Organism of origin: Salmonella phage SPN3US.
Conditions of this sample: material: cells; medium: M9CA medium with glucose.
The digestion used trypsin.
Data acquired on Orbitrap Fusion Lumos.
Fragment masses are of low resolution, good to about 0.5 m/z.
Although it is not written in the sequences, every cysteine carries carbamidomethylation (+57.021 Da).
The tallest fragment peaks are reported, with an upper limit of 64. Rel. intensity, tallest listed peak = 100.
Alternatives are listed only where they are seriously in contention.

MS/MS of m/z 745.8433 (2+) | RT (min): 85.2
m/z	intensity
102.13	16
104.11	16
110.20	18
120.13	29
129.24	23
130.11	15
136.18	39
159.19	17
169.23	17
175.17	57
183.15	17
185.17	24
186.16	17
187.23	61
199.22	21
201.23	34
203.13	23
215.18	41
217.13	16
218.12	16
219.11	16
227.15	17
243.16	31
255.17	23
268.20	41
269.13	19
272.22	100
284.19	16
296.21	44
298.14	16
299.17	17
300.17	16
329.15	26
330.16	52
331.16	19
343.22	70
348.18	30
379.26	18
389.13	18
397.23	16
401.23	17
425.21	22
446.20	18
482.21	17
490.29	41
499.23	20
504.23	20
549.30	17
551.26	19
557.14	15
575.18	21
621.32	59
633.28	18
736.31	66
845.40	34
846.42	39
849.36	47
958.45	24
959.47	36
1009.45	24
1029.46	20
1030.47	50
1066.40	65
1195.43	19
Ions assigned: 175.17 [y1 +R] | 272.22 [y2 +P] | 343.22 [y3 +A] | 490.29 [y4 +F] | 621.32 [y5 +M] | 736.31 [y6 +D] | 849.36 [y7 +L] | 1009.45 [y8 +C] | 1066.40 [y9 +G] | 1195.43 [y10 +E] | 183.15 [b2 +(-18.01)-EA] | 296.21 [b3 +I] | 425.21 [b4 +E] | 482.21 [b5 +G] | 255.17 [y2-NH3] | 268.20 [a3] | 397.23 [a4] | 104.11 [imm M] | 120.13 [imm F]
Peptide call: (-18.01)-EAIEGCLDMFAPR (70%)